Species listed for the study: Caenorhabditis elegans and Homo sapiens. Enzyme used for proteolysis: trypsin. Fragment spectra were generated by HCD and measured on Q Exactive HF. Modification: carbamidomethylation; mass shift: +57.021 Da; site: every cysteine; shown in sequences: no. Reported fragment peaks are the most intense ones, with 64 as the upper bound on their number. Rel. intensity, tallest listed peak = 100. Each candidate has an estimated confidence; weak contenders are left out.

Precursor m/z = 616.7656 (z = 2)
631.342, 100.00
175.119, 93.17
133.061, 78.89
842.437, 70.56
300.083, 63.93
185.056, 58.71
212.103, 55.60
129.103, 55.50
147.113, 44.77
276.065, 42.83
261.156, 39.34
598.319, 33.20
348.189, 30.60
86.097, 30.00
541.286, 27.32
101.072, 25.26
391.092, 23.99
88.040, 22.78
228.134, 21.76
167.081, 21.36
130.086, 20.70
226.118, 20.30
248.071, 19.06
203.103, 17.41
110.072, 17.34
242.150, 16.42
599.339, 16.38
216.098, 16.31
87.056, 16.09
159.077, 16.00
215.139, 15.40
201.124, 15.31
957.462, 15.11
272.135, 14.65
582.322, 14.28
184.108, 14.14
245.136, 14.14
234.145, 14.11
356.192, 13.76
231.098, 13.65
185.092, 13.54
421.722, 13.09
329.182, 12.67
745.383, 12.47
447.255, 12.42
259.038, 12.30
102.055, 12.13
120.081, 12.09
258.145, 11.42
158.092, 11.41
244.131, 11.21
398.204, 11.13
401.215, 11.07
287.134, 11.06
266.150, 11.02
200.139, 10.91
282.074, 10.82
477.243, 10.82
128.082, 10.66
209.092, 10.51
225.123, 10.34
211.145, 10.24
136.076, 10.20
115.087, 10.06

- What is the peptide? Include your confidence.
  1) DCDPNPSVNSK, 0.99

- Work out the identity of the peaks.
  147.113: y1 +K | 234.145: y2 +S | 348.189: y3 +N | 447.255: y4 +V | 631.342: y6 +PS | 745.383: y7 +N | 842.437: y8 +P | 421.722: y8(2+) | 957.462: y9 +D | 276.065: b2 +DC | 391.092: b3 +D | 129.103: y1-H2O | 130.086: y1-NH3 | 88.040: a1 | 248.071: a2 | 398.204: int NPSV | 87.056: Imm-N

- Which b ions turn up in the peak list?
  b2 and b3.

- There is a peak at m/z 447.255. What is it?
  What appears at m/z 447.255 is y4, namely the last 4 residues (VNSK), charge 1+.

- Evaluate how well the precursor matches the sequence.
  The error is +2.2 ppm, given a calculated m/z of 616.7642.